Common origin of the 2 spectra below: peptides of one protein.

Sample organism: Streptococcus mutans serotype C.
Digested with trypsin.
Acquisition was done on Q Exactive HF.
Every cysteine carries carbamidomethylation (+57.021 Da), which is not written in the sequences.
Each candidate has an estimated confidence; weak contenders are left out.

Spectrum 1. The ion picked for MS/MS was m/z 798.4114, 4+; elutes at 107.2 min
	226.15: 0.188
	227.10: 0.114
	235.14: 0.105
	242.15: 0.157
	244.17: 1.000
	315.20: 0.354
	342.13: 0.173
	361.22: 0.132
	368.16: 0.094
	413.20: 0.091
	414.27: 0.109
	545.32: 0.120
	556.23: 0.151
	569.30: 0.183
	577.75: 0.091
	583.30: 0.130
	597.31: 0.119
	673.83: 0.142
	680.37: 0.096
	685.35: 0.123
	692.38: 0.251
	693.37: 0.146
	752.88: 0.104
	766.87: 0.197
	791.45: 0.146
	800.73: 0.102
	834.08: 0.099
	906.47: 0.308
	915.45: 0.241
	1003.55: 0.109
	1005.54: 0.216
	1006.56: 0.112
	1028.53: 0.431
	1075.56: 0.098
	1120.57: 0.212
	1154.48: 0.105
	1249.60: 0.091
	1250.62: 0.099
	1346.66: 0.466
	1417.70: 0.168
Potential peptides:
- ALGFAHGFNIHFGYIKAPEDVDVFMVAPK (prob. 99%)
Matched peaks:
	226.15: 0.188 y2-18
	227.10: 0.114 int. PE
	235.14: 0.105 unknown
	242.15: 0.157 b3
	244.17: 1.000 y2
	315.20: 0.354 y3
	342.13: 0.173 int. PED
	361.22: 0.132 unknown
	368.16: 0.094 int. FGY
	413.20: 0.091 int. GFAH
	414.27: 0.109 y4
	545.32: 0.120 unknown
	556.23: 0.151 int. PEDVD
	569.30: 0.183 unknown
	577.75: 0.091 unknown
	583.30: 0.130 b11^2
	597.31: 0.119 b6
	673.83: 0.142 y12^2
	680.37: 0.096 unknown
	685.35: 0.123 b13^2
	692.38: 0.251 y6
	693.37: 0.146 unknown
	752.88: 0.104 unknown
	766.87: 0.197 b14^2
	791.45: 0.146 y7
	800.73: 0.102 b22^3
	834.08: 0.099 unknown
	906.47: 0.308 y8
	915.45: 0.241 b9
	1003.55: 0.109 unknown
	1005.54: 0.216 y9
	1006.56: 0.112 unknown
	1028.53: 0.431 b10
	1075.56: 0.098 unknown
	1120.57: 0.212 y10
	1154.48: 0.105 unknown
	1249.60: 0.091 y11
	1250.62: 0.099 y11 13C
	1346.66: 0.466 y12
	1417.70: 0.168 y13

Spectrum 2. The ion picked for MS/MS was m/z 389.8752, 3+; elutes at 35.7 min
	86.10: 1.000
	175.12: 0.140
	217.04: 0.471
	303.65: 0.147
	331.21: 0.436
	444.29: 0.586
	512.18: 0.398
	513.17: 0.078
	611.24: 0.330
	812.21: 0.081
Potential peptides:
- DSGHDVIIGVR (prob. 99%)
Matched peaks:
	86.10: 1.000 immonium L/I
	175.12: 0.140 y1
	217.04: 0.471 unknown
	303.65: 0.147 unknown
	331.21: 0.436 y3
	444.29: 0.586 y4
	512.18: 0.398 b5
	513.17: 0.078 unknown
	611.24: 0.330 b6
	812.21: 0.081 unknown

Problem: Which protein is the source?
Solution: Ketol-acid reductoisomerase (NADP(+)) (ilvC, Q8DW43).

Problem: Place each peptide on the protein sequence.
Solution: DSGHDVIIGVR (39-49), ALGFAHGFNIHFGYIKAPEDVDVFMVAPK (103-131).

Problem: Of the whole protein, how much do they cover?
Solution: 12% of the protein: 40 of 340 residues.